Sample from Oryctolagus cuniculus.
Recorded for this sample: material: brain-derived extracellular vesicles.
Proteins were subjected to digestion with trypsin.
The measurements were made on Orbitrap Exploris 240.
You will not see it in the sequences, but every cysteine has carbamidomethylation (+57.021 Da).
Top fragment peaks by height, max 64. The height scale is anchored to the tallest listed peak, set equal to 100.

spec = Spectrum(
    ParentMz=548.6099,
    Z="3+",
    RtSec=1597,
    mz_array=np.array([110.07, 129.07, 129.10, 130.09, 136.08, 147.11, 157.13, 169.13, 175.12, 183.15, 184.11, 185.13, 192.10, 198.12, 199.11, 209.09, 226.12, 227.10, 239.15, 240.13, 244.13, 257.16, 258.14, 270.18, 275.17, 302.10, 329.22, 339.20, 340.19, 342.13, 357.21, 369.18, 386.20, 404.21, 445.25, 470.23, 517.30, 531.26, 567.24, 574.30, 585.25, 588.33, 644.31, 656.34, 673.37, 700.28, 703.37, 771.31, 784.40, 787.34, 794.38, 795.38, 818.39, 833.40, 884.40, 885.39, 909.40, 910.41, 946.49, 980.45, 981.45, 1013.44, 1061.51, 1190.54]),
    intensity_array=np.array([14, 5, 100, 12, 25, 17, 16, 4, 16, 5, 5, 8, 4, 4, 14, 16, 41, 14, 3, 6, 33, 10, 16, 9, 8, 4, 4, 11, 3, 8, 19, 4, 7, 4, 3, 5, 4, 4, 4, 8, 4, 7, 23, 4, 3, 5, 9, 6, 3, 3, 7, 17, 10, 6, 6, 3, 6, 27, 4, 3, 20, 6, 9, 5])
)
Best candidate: DKIPEDKDDALEQK (confidence 99%)
Modified residues: none
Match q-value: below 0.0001
From protein: Microtubule associated protein 1A (MAP1A, G1SNP7)
Location: 1441-1454
Species: Oryctolagus cuniculus
Neutral mass: 1642.808 Da
Peak annotations: 147.11 = y1, 275.17 = y2, 404.21 = y3, 517.30 = y4, 588.33 = y5, 703.37 = y6, 818.39 = y7, 946.49 = y8, 1061.51 = y9, 531.26 = y9(2+), 1190.54 = y10, 644.31 = y11(2+), 244.13 = b2, 357.21 = b3, 129.10 = y1-18, 130.09 = y1-17, 257.16 = y2-18, 258.14 = y2-17, 386.20 = y3-18, 226.12 = b2-18, 227.10 = b2-17, 339.20 = b3-18, 340.19 = b3-17, 329.22 = a3, 302.10 = internal DDA, 342.13 = internal PED, 585.25 = internal PEDKD, 700.28 = internal PEDKDD
Further peaks fit a co-eluting peptide: IADGYEQAAR/2 at m/z 547.27, with 175.12 = y1, 185.13 = b2, 445.25 = y4, 574.30 = y5, 794.38 = y7, 909.40 = y8